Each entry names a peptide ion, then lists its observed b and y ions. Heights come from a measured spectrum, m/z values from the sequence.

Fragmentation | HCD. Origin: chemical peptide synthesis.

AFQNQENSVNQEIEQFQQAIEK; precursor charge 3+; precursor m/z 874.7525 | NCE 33
147.113 : 57 = y1
219.113 : 30 = b2
276.155 : 47 = y2
347.171 : 16 = b3
389.239 : 29 = y3
460.277 : 61 = y4
461.214 : 13 = b4
588.335 : 39 = y5
589.273 : 27 = b5
716.394 : 37 = y6
718.315 : 10 = b6
863.462 : 63 = y7
919.390 : 20 = b8
991.521 : 49 = y8
1018.459 : 9 = b9
1120.563 : 100 = y9
1233.647 : 52 = y10
1362.690 : 13 = y11
1703.860 : 10 = y14

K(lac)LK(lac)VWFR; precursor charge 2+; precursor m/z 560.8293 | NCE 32
175.119 : 100 = y1
314.207 : 17 = b2
322.187 : 15 = y2
404.229 : 1 = y5++
508.267 : 34 = y3
514.324 : 23 = b3
607.335 : 33 = y4
613.392 : 6 = b4
807.451 : 100 = y5
920.535 : 36 = y6

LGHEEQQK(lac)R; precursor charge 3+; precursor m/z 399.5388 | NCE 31
154.589 : 2 = b3++
171.113 : 18 = b2
175.119 : 87 = y1
188.121 : 2 = y2++
252.150 : 1 = y3++
283.632 : 9 = b5++
308.172 : 22 = b3
316.180 : 4 = y4++
347.661 : 20 = b6++
375.235 : 100 = y2
437.214 : 16 = b4
503.294 : 95 = y3
511.749 : 5 = b8++
513.752 : 3 = y7++
542.263 : 60 = y8++
566.257 : 29 = b5
631.352 : 12 = y4
694.315 : 9 = b6
760.395 : 7 = y5
822.374 : 7 = b7
889.437 : 20 = y6

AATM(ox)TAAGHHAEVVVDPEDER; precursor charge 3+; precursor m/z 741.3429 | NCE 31
143.081 : 23 = b2
175.119 : 27 = y1
244.129 : 14 = b3
304.162 : 31 = y2
323.146 : 8 = y5++
391.165 : 3 = b4
483.217 : 1 = b10++
492.212 : 3 = b5
529.262 : 1 = y9++
548.231 : 3 = y4
563.249 : 4 = b6
583.256 : 16 = b12++
632.791 : 3 = b13++
634.286 : 5 = b7
645.284 : 100 = y5
682.325 : 2 = b14++
697.831 : 12 = y12++
731.859 : 4 = b15++
760.311 : 23 = y6
766.360 : 2 = y13++
789.372 : 1 = b16++
828.367 : 3 = b9
830.390 : 10 = y15++
859.379 : 30 = y7
865.908 : 12 = y16++
916.432 : 22 = y17++
958.448 : 15 = y8
989.950 : 1 = y18++
1057.516 : 2 = y9
1165.505 : 1 = b12
1186.559 : 6 = y10
1257.596 : 7 = y11
1394.655 : 6 = y12

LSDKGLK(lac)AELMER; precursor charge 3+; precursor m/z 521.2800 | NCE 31
175.119 : 100 = y1
201.123 : 69 = b2
274.647 : 1 = y4++
304.162 : 13 = y2
407.737 : 19 = b7++
435.202 : 42 = y3
474.745 : 2 = y7++
501.267 : 9 = b5
507.777 : 2 = b9++
531.287 : 2 = y8++
548.286 : 35 = y4
559.797 : 10 = y9++
614.351 : 27 = b6
623.845 : 13 = y10++
677.329 : 61 = y5
681.358 : 14 = y11++
694.361 : 2 = b12++
724.874 : 49 = y12++
814.467 : 26 = b7
885.504 : 7 = b8
948.482 : 9 = y7
1014.547 : 3 = b9
1061.566 : 4 = y8
1118.587 : 28 = y9
1246.682 : 6 = y10

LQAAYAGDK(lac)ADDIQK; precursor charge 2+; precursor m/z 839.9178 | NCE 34
147.113 : 13 = y1
242.150 : 100 = b2
275.171 : 13 = y2
313.187 : 73 = b3
384.224 : 15 = b4
388.255 : 13 = y3
503.282 : 23 = y4
618.309 : 24 = y5
689.346 : 23 = y6
889.463 : 24 = y7
1004.490 : 7 = y8
1061.511 : 60 = y9
1061.526 : 60 = b10
1132.548 : 49 = y10
1295.611 : 40 = y11
1366.649 : 15 = y12
1437.686 : 26 = y13

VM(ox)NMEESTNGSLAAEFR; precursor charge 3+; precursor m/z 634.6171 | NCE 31
175.119 : 78 = y1
226.119 : 9 = y3++
247.111 : 28 = b2
297.156 : 20 = y5++
322.187 : 30 = y2
361.154 : 20 = b3
425.725 : 19 = y8++
451.230 : 42 = y3
492.194 : 16 = b4
522.267 : 63 = y4
593.304 : 100 = y5
621.237 : 6 = b5
706.388 : 23 = y6
750.280 : 14 = b6
793.420 : 27 = y7
850.442 : 37 = y8
964.485 : 15 = y9
1152.564 : 6 = y11

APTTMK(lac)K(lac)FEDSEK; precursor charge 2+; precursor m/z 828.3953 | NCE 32
147.113 : 100 = y1
169.097 : 88 = b2
270.145 : 48 = b3
276.155 : 21 = y2
363.187 : 75 = y3
371.193 : 43 = b4
478.214 : 47 = y4
502.233 : 6 = b5
525.270 : 1 = b8++
607.257 : 51 = y5
643.303 : 8 = y9++
693.826 : 12 = y10++
702.349 : 11 = b6
754.325 : 59 = y6
792.877 : 8 = y12++
902.465 : 16 = b7
954.441 : 70 = y7
1049.534 : 4 = b8
1154.558 : 57 = y8
1178.576 : 1 = b9
1285.598 : 13 = y9
1386.646 : 15 = y10
1487.693 : 12 = y11

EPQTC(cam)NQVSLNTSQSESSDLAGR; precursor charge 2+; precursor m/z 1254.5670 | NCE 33
175.119 : 54 = y1
232.140 : 38 = y2
416.262 : 100 = y4
705.353 : 40 = y7
1351.608 : 53 = y13
1551.724 : 74 = y15

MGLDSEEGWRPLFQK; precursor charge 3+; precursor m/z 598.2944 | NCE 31
138.089 : 3 = y2++
147.113 : 57 = y1
189.069 : 65 = b2
268.166 : 6 = y4++
275.171 : 19 = y2
302.153 : 27 = b3
417.180 : 7 = b4
422.240 : 12 = y3
487.782 : 1 = y7++
516.293 : 8 = y8++
580.814 : 25 = y9++
632.377 : 23 = y5
633.255 : 3 = b6
645.336 : 14 = y10++
686.322 : 8 = b12++
688.852 : 60 = y11++
746.365 : 59 = y12++
788.478 : 17 = y6
802.907 : 15 = y13++
831.418 : 100 = y14++
974.557 : 6 = y7
1031.578 : 21 = y8
1160.621 : 10 = y9
1289.664 : 3 = y10
1376.696 : 1 = y11
1491.723 : 1 = y12
1518.705 : 1 = b13

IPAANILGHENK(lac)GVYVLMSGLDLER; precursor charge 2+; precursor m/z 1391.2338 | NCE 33
175.119 : 94 = y1
211.144 : 17 = b2
353.218 : 17 = b4
417.246 : 80 = y3
467.261 : 100 = b5
532.273 : 16 = y4
580.345 : 72 = b6
693.429 : 19 = b7
702.378 : 19 = y6
789.410 : 57 = y7
825.436 : 20 = b15++
887.510 : 22 = b9
920.451 : 52 = y8
1016.552 : 24 = b10
1033.535 : 54 = y9
1132.603 : 57 = y10
1250.647 : 18 = y22++
1295.666 : 50 = y11
1334.692 : 46 = y24++
1394.735 : 26 = y12
1451.756 : 76 = y13
1651.872 : 32 = y14
1765.915 : 30 = y15

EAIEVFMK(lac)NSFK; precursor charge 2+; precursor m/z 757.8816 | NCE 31
147.113 : 12 = y1
201.087 : 100 = b2
294.181 : 7 = y2
314.171 : 30 = b3
381.213 : 16 = y3
413.710 : 1 = y6++
443.214 : 23 = b4
487.244 : 4 = y7++
495.256 : 31 = y4
536.778 : 2 = y8++
542.282 : 4 = b5
601.300 : 1 = y9++
611.295 : 1 = b10++
657.842 : 1 = y10++
689.350 : 3 = b6
695.372 : 33 = y5
820.391 : 1 = b7
826.413 : 34 = y6
973.481 : 71 = y7
1072.550 : 39 = y8
1201.592 : 32 = y9
1314.676 : 4 = y10
1385.713 : 1 = y11

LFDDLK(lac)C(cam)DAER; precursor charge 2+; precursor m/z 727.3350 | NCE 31
175.119 : 100 = y1
261.160 : 40 = b2
304.162 : 8 = y2
325.632 : 2 = y5++
375.199 : 37 = y3
376.187 : 14 = b3
490.226 : 26 = y4
491.214 : 20 = b4
597.259 : 2 = y9++
670.793 : 1 = y10++
963.456 : 1 = y7
964.444 : 1 = b7
1078.483 : 2 = y8
1079.471 : 1 = b8

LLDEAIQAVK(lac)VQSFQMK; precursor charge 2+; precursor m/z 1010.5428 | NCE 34
147.113 : 33 = y1
227.175 : 45 = b2
278.153 : 45 = y2
342.202 : 61 = b3
406.212 : 29 = y3
471.245 : 18 = b4
542.282 : 75 = b5
553.280 : 47 = y4
640.312 : 96 = y5
655.366 : 14 = b6
768.371 : 86 = y6
854.462 : 14 = b8
867.439 : 82 = y7
1067.555 : 100 = y8
1166.624 : 65 = y9
1237.661 : 83 = y10
1365.719 : 51 = y11
1478.804 : 21 = y12
1549.841 : 13 = y13